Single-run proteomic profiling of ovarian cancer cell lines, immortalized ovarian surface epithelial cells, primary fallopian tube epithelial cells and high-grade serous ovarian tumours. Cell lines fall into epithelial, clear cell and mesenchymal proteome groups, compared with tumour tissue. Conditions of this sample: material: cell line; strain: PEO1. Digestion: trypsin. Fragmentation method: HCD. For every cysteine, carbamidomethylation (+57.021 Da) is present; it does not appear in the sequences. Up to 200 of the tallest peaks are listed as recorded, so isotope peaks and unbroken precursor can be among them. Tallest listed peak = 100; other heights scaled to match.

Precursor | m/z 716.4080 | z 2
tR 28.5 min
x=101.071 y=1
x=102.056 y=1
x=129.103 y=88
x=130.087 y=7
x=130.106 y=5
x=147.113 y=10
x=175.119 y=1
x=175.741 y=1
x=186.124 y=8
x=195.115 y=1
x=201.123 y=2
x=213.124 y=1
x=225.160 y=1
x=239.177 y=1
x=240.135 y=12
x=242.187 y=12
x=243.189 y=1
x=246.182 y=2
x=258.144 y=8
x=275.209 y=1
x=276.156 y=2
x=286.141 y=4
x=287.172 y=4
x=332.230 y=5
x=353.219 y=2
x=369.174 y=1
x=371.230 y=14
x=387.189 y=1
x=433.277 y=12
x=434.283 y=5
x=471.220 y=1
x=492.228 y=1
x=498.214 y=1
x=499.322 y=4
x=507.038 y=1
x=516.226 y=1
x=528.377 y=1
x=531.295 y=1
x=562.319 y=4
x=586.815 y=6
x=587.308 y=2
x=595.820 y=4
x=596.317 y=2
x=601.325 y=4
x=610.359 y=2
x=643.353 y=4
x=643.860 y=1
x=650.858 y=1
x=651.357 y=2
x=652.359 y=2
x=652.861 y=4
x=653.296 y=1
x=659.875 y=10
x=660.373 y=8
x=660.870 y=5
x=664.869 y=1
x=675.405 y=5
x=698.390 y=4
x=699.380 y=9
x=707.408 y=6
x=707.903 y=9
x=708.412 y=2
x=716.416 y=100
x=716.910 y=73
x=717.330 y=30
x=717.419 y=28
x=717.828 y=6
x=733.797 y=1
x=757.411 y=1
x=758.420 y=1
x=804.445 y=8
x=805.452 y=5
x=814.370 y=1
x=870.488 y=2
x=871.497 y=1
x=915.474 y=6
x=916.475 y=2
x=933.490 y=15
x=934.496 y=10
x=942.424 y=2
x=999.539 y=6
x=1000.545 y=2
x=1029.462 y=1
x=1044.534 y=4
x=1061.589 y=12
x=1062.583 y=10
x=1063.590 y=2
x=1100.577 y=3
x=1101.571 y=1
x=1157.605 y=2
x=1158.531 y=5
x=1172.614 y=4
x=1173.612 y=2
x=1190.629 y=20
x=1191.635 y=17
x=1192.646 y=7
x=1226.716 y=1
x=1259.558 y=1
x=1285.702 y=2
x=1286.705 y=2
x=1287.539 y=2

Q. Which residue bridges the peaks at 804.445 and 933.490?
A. The observed gap, 129.045, agrees with the residue mass of glutamate (E), 129.043.

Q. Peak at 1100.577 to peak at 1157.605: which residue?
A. Difference 57.028, in line with glycine (G) (residue mass 57.021).

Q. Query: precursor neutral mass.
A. From (m/z − 1.00728) × 2 we get 1430.801 Da.

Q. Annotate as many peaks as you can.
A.
y1 147.113
y2 275.209
y3 332.230
y4 433.277
y5 562.319
y6 675.405
y7 804.445
y8 933.490
y9 1061.589
y9²⁺ 531.295
y10 1190.629
y10²⁺ 595.820
b2 242.187
b3 371.230
b4 499.322
b6 757.411
b7 870.488
b8 999.539
b9 1100.577
b10 1157.605
b11 1285.702
b11²⁺ 643.353
y1-H2O 129.103
y1-NH3 130.087
y8-H2O 915.474
y10-H2O 1172.614
y10-H2O²⁺ 586.815
y10-NH3²⁺ 587.308
y11-H2O²⁺ 650.858
y11-NH3²⁺ 651.357
b2-NH3 225.160
b3-H2O 353.219
b5-H2O 610.359
precursor-H2O²⁺ 707.408
precursor-NH3²⁺ 707.903
int(GK) 186.124
int(KE-H2O) 240.135
int(KE) 258.144
int(TGK) 287.172
int(EKE-H2O) 369.174
int(EKE) 387.189
Imm-E 102.056
y1-H2O 13C 130.106
b2 13C 243.189
y4 13C 434.283
y10²⁺ 13C 596.317
b11²⁺ 13C 643.860
b6 13C 758.420
y7 13C 805.452
b7 13C 871.497
y8-H2O 13C 916.475
y8 13C 934.496
b8 13C 1000.545
y9 13C 1062.583
y9 13C2 1063.590
b9 13C 1101.571
y10-H2O 13C 1173.612
y10 13C 1191.635
y10 13C2 1192.646
b11 13C 1286.705

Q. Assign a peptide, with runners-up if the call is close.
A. LKEKEELETGKK
Probability correct: 0.99

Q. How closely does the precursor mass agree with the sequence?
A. Referenced to the computed m/z of 716.4063, the error is +2.4 ppm.

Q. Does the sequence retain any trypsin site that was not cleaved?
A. Missed after K2, K4 and K11; count 3.

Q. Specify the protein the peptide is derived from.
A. Eukaryotic translation initiation factor 5B (EIF5B, O60841), residues 253 to 264.